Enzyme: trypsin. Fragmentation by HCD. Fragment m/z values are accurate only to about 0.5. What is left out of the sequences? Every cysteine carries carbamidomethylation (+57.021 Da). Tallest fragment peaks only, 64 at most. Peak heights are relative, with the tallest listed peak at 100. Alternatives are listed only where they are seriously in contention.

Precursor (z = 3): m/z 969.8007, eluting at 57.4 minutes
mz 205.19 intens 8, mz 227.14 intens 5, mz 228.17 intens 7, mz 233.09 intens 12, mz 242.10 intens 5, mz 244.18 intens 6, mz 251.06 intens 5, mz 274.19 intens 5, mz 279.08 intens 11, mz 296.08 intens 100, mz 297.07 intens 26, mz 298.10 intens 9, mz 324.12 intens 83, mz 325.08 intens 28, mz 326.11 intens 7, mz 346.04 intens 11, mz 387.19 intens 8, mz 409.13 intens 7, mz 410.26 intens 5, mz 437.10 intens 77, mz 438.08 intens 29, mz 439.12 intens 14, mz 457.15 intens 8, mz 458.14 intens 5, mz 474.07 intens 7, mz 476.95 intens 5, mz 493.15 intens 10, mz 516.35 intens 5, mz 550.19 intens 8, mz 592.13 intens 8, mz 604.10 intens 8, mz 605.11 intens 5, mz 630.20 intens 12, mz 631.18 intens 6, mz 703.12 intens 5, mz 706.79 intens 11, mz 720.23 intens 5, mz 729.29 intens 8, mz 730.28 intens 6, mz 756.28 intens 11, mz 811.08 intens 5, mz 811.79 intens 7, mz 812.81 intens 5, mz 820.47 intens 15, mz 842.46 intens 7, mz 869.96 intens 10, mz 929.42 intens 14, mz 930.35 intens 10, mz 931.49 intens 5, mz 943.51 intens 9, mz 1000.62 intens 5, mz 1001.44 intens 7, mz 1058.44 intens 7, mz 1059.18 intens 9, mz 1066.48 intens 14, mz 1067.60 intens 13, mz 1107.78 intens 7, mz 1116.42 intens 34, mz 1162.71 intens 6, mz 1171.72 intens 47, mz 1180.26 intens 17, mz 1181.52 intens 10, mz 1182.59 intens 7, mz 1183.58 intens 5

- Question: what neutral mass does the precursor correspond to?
  Subtract 1.00728 from the m/z and multiply the result by 3: 2906.380 Da.

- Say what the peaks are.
  y2 at 274.19 | y3 at 387.19 | y4 at 516.35 | y5 at 630.20 | y6 at 729.29 | y7 at 842.46 | y8 at 929.42 | y9 at 1066.48 | y10 at 1181.52 | y12++ at 706.79 | y13++ at 756.28 | y17++ at 1000.62 | y18++ at 1058.44 | b2 at 324.12 | b3 at 437.10 | b4 at 550.19 | a2 at 296.08 | a3 at 409.13 | b3 13C at 438.08 | y5 13C at 631.18 | y8 13C at 930.35 | y10 13C at 1182.59

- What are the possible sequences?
  CYLLQDDDFVQVTEDHSLVNELVR (0.99)

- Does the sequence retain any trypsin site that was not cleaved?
  Count: 0.

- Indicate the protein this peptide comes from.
  Protein phosphatase PrpC (prpC, O34779), residues 124 to 147.

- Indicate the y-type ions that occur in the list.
  y2, y3, y4, y5, y6, y7, y8, y9, y10, y12, y13, y17 and y18.

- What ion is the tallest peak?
  m/z 296.08 is labelled a2, which refers to the first 2 residues (CY), charge 1+, minus CO.